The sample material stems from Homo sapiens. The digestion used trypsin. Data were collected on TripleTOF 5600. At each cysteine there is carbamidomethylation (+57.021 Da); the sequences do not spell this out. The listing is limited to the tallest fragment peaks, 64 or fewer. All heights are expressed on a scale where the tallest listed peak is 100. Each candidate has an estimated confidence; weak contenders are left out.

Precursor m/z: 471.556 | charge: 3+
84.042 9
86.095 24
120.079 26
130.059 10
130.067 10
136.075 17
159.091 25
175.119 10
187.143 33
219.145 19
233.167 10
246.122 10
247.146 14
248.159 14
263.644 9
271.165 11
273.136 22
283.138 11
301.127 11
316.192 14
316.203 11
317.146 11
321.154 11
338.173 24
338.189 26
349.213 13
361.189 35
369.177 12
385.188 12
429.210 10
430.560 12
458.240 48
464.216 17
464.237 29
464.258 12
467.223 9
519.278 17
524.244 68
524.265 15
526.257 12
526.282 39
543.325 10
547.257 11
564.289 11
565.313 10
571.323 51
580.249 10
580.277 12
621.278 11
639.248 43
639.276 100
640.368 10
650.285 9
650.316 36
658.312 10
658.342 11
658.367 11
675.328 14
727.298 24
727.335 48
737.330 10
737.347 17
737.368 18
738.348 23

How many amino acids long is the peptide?
Length: 11 residues.

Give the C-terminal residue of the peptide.
Arginine (R)

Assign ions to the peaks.
y(1) 175.119 | y(3) 467.223 | y(4) 524.244 | y(5) 639.276 | y(6) 738.348 | b(2) 247.146 | b(3) 361.189 | b(4) 547.257 | b(5) 675.328 | y(2)-NH3 321.154 | immonium F 120.079 | immonium Y 136.075 | immonium W 159.091

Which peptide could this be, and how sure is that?
FVNWQVDGEYR - secure, 99%